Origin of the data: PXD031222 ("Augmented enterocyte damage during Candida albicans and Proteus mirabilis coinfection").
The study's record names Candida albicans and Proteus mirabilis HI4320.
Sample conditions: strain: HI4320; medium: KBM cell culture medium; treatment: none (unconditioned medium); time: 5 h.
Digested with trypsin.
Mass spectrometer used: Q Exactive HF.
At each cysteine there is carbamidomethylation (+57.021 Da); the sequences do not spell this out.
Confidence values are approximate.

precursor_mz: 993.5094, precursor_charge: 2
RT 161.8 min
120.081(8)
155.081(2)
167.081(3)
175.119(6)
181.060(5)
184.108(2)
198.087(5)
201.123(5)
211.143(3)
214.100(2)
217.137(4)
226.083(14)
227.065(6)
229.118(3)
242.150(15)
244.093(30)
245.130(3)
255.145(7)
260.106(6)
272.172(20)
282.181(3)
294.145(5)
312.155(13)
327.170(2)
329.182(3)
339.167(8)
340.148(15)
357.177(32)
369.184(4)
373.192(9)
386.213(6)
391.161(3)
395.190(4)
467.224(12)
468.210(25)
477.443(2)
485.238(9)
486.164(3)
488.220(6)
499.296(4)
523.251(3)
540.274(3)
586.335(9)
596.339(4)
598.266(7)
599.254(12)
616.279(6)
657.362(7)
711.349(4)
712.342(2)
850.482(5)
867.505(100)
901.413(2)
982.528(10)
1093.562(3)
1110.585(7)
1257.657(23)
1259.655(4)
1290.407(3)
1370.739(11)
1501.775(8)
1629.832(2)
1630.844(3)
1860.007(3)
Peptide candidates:
#1 QDIQMIFQDPLASLNPR	0.99
PTMs: none
Formula: C87H140N24O27S
Error: +0.1 ppm
Explained intensity: 88%
Bonds covered: 14 of 16
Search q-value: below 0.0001
From protein: Oligopeptide ABC transporter, ATP-binding protein (oppF, B4EXA6)
Position in protein: 102-118
Organism: Proteus mirabilis
Residues the ladder does not order: Q1-D2, P10-L11
Ion assignments:
120.08  imm. F
175.12  y1+
201.12  SL internal
211.14  PL internal
217.14  MI-CO internal
226.08  b2-H2O+
227.07  b2-NH3+
229.12  DI internal
242.15  IQ internal
244.09  b2+
245.13  MI internal
255.15  y2-NH3+
260.11  QM internal
272.17  y2+
282.18  PLA internal
329.18  a3+
339.17  b3-H2O+
340.15  b3-NH3+
357.18  b3+
369.18  y3-NH3+
373.19  IQM internal
386.21  y3+
391.16  FQD internal
467.22  b4-H2O+
468.21  b4-NH3+
485.24  b4+
488.22  DIQM internal
499.30  y4+
586.34  y5+
596.34  PLASLN internal
598.27  b5-H2O+
599.25  b5-NH3+
616.28  b5+
657.36  y6+
711.35  b6-H2O+
712.34  b6-NH3+
850.48  y8-NH3+
867.51  y8+
982.53  y9+
1093.56  y10-NH3+
1110.59  y10+
1257.66  y11+
1370.74  y12+
1501.78  y13+
1629.83  y14+
1630.84  y14+ M+1